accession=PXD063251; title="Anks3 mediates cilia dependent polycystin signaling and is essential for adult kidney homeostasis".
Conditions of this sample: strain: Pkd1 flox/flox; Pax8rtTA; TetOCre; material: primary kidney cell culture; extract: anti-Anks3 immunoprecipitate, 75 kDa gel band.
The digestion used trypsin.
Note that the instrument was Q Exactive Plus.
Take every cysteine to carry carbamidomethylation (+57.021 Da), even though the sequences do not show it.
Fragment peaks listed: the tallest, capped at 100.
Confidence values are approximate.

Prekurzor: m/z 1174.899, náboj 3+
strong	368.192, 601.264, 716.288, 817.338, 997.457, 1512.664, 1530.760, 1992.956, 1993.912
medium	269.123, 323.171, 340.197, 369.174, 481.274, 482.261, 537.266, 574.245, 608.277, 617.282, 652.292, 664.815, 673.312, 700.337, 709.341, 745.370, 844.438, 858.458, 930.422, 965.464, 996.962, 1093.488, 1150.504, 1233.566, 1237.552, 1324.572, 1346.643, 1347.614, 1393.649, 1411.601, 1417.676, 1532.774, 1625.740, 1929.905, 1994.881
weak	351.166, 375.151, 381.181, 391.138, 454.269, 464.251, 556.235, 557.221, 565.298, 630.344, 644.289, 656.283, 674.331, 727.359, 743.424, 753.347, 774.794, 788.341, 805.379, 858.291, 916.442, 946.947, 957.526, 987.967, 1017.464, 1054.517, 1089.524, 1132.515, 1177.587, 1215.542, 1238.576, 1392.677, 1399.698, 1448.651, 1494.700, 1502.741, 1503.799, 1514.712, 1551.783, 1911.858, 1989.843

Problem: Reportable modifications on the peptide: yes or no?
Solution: Yes, as follows: deamidation on N29 and oxidation on M32.

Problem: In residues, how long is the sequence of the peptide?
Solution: A total of 34 residues.

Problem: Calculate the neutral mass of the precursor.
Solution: It is 3521.675 Da, since (m/z − 1.00728) × 3 gives that value.

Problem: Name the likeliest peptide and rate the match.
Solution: SGETQAVDKTDTIAIPNGVITSSSGYITN[Deamidated]GYM[Oxidation]SK [0.99]

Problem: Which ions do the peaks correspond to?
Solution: 269.123 = int. PNG, 368.192 = int. PNGV, 375.151 = b4, 381.181 = y3, 481.274 = int. PNGVI, 537.266 = y5-CH4SO, 556.235 = b6-H2O, 557.221 = b6-NH3, 574.245 = b6, 601.264 = y5, 608.277 = b12-H2O++, 617.282 = b12++, 652.292 = y6-CH4SO, 656.283 = b7-NH3, 664.815 = b13-H2O++, 673.312 = b7, 700.337 = b14-H2O++, 709.341 = b14++, 716.288 = y6, 788.341 = b8, 817.338 = y7, 916.442 = b9, 930.422 = y8, 987.967 = y19-H2O++, 996.962 = y19++, 1093.488 = y9, 1132.515 = b11, 1150.504 = y10, 1215.542 = b12-H2O, 1233.566 = b12, 1237.552 = y11, 1324.572 = y12, 1346.643 = b13, 1411.601 = y13, 1417.676 = b14, 1448.651 = y14-CH4SO, 1512.664 = y14, 1530.760 = b15, 1625.740 = y15